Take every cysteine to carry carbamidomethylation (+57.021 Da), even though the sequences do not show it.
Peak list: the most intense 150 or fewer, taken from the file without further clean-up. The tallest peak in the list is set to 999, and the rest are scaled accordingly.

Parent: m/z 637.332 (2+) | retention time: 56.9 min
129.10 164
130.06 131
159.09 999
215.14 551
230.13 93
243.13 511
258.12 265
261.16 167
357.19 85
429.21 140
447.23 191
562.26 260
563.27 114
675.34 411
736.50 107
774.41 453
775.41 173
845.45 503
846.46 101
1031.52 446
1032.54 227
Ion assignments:
* 261.16 = y2 +NK
* 447.23 = y3 +W
* 562.26 = y4 +D
* 675.34 = y5 +L
* 774.41 = y6 +V
* 845.45 = y7 +A
* 1031.52 = y8 +W
* 243.13 = b2 +LE
* 429.21 = b3 +W
* 129.10 = y1-18
* 215.14 = a2
* 230.13 = internal WA-28
* 258.12 = internal WA
* 357.19 = internal WAV
* 159.09 = W immonium
* 563.27 = y4 13C
* 775.41 = y6 13C
* 846.46 = y7 13C
Best hit: LEWAVLDWNK
Match confidence: 99%
PTMs: none | Monoisotopic mass: 1272.6503 Da | Matched intensity: 92% | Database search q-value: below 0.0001 | From protein: Thialysine N-epsilon-acetyltransferase (D2023.4, O17731) | Stretches of unproven order: L1-E2, N9-K10

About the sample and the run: Sample origin: Caenorhabditis elegans. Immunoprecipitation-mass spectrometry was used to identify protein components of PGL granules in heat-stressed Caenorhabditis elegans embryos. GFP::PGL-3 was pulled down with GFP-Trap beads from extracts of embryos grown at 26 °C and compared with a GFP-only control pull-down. Embryo extracts incubated with GFP-Trap beads, washed, boiled in SDS buffer, SDS-PAGE and in-gel digestion; nanoLC (C18, 73-min gradient) on Orbitrap Exploris 480 with FAIMS Pro (CV -45/-65), DDA, label-free quantification. Recorded for this sample: material: embryos; treatment: heat stress (26 °C); extract: GFP-Trap immunoprecipitation. Proteolysis was carried out with trypsin. The mass spectrometer used was Orbitrap Exploris 480, with HCD as the fragmentation method.